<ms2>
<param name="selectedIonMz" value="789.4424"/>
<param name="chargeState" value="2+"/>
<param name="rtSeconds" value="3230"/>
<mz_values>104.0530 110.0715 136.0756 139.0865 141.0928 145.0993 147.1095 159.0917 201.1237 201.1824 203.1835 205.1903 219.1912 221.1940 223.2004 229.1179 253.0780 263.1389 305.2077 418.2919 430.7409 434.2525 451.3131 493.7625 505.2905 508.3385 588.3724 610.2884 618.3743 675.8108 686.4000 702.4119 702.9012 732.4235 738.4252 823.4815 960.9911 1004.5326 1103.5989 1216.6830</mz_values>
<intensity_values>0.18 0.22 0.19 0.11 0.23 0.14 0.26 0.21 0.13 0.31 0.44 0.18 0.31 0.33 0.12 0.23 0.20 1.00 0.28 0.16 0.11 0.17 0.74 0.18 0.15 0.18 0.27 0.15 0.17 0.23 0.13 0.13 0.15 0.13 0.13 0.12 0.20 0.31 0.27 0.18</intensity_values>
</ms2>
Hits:
1. (+304.21)-EALNQSGVLVPF | confident, 99%
Mods: an iTRAQ 8-plex tag on the N-terminus | Mass error: -4.1 ppm | Share of listed intensity explained: 26% | Bonds covered: 8 of 11
Identified fragments:
263.1389 y2
434.2525 b1
505.2905 b2
618.3743 b3
732.4235 b4
1004.5326 b7
1103.5989 b8
1216.6830 b9

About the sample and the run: The sample analysed here came from Penaeus vannamei. Recorded for this sample: material: hepatopancreas; treatment: white spot syndrome virus infection; time: 12 h post infection. Digestion was done with trypsin. Run on Q Exactive HF.